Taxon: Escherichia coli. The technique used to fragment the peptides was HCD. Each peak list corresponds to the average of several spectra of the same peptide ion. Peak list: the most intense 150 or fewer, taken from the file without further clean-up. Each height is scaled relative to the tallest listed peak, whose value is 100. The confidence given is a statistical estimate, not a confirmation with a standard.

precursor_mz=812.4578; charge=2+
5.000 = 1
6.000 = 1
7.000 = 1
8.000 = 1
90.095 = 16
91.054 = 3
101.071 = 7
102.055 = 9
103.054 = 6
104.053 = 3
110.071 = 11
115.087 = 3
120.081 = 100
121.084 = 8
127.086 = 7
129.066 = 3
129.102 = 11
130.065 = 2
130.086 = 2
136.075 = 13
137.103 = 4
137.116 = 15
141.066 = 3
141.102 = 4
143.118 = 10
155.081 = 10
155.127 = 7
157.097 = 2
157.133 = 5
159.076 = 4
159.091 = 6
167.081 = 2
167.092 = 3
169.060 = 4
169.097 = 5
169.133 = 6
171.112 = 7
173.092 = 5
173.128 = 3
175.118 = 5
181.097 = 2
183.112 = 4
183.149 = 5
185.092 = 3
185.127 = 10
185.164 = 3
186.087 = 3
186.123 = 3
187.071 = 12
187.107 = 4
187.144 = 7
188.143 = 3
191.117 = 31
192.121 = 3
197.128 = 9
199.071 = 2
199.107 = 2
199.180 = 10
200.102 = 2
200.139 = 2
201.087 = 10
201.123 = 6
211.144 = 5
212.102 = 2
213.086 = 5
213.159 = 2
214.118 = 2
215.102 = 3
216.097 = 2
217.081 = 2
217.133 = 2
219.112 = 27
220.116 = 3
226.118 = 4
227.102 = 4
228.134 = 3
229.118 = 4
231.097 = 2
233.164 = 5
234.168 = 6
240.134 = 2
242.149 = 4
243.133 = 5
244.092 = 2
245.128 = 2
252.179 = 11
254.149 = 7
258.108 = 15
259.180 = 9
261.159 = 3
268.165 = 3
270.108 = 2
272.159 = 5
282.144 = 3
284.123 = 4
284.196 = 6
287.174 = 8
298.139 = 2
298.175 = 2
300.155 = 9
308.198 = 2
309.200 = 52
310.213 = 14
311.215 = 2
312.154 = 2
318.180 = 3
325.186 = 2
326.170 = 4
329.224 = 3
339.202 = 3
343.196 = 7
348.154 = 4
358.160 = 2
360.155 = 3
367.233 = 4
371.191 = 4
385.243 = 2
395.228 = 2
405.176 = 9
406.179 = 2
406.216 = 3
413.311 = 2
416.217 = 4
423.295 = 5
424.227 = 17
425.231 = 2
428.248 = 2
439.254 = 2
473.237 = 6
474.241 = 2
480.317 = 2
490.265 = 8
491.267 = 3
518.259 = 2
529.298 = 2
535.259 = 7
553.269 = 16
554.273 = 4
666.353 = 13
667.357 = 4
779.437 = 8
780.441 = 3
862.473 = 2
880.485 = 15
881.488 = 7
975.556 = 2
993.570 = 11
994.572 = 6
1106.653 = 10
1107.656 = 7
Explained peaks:
155.13 → y1
252.18 → y2
309.20 → y3
424.23 → y4
553.27 → y5
666.35 → y6
779.44 → y7
880.49 → y8
993.57 → y9
1106.65 → y10
219.11 → b2
348.15 → b3
405.18 → b4
518.26 → b5
137.12 → y1-H2O
234.17 → y2-H2O
406.22 → y4-H2O
535.26 → y5-H2O
862.47 → y8-H2O
975.56 → y9-H2O
191.12 → a2
490.27 → a5
127.09 → int. GP-CO
143.12 → int. GI-CO
155.08 → int. GP
159.08 → int. EG-CO
169.06 → int. EG-H2O
171.11 → int. GI
173.09 → int. AE-CO
187.07 → int. EG
201.09 → int. AE
243.13 → int. IE
258.11 → int. AEG
270.11 → int. DGP
282.14 → int. EGI-H2O
284.20 → int. GIL
300.16 → int. EGI
358.16 → int. IED
371.19 → int. AEGI
102.06 → E immonium
120.08 → F immonium
121.08 → F immonium M+1
192.12 → a2 M+1
220.12 → b2 M+1
406.18 → b4 M+1
425.23 → y4 M+1
491.27 → a5 M+1
554.27 → y5 M+1
667.36 → y6 M+1
780.44 → y7 M+1
881.49 → y8 M+1
994.57 → y9 M+1
1107.66 → y10 M+1
Interpretation: FAEGILLTLIEDGPK(+8) (99%)
Backbone bonds with an ion: 13 of 14
From protein: NADPH-dependent aldehyde reductase YqhD (yqhD, Q46856)
Organism: Escherichia coli
Residues whose order the peaks leave open: F1-A2